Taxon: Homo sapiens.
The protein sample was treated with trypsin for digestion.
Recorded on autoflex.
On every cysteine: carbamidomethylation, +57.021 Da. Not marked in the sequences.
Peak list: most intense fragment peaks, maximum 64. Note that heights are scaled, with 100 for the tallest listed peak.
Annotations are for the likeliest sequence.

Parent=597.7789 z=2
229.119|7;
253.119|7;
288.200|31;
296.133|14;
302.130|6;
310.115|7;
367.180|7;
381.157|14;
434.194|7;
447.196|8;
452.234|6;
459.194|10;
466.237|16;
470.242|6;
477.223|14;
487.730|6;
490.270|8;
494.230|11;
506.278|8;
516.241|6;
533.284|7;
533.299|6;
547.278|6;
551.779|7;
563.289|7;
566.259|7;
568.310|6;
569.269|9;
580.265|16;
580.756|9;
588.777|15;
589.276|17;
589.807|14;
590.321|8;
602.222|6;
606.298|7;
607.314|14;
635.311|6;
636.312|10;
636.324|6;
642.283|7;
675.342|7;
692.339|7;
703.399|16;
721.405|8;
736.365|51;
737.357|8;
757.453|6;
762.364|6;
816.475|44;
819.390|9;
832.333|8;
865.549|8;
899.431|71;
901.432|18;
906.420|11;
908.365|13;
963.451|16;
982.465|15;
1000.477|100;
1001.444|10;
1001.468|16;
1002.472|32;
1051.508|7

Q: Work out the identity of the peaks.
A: 288.20: y2 | 635.31: y5 | 736.37: y6 | 899.43: y7 | 1000.48: y8 | 569.27: y9++ | 296.13: b3 | 459.19: b4 | 982.47: y8-H2O | 588.78: p-H2O++ | 589.28: p-NH3++

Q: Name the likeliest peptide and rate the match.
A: {"GHTYTMTDIR": "99%"}

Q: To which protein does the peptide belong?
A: Calpain-6 (CAPN6, Q9Y6Q1), residues 251 to 260.

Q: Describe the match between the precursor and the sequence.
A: Error in ppm: -5.6 (calculated m/z 597.7822).

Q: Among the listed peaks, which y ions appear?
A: y2, y5, y6, y7, y8 and y9.